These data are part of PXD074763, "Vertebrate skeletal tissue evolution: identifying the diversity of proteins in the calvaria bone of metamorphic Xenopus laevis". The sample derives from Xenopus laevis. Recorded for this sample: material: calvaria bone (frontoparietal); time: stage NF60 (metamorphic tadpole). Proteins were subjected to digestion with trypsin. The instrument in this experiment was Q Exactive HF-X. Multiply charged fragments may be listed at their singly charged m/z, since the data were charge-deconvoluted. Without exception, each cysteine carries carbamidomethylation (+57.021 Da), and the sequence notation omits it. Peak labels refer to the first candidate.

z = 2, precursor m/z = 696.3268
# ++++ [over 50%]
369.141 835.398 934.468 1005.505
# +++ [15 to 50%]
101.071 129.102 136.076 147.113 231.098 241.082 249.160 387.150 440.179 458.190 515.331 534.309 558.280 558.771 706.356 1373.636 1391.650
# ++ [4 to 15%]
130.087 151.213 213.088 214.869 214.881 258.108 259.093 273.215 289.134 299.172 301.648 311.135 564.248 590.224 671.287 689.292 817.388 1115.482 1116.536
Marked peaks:
147.11: y1
534.31: y4
706.36: y6
835.40: y7
934.47: y8
1005.51: y9
259.09: b2
387.15: b3
458.19: b4
129.10: y1-H2O
130.09: y1-NH3
817.39: y7-H2O
1116.54: y10-NH3
558.28: y10-H2O++
558.77: y10-NH3++
241.08: b2-H2O
369.14: b3-H2O
440.18: b4-H2O
231.10: a2
1391.65: parent
258.11: internal-EQ
289.13: internal-CK
299.17: internal-QAV
101.07: Q immonium
Candidate sequences:
  EEQAVEGDCKVK (99%)
Modifications: only the fixed ones; Elemental formula: C56H94N16O23S; Monoisotopic mass: 1390.6398 Da; Share of listed intensity explained: 81%; Residues whose order the peaks leave open: G7-D8, C9-V11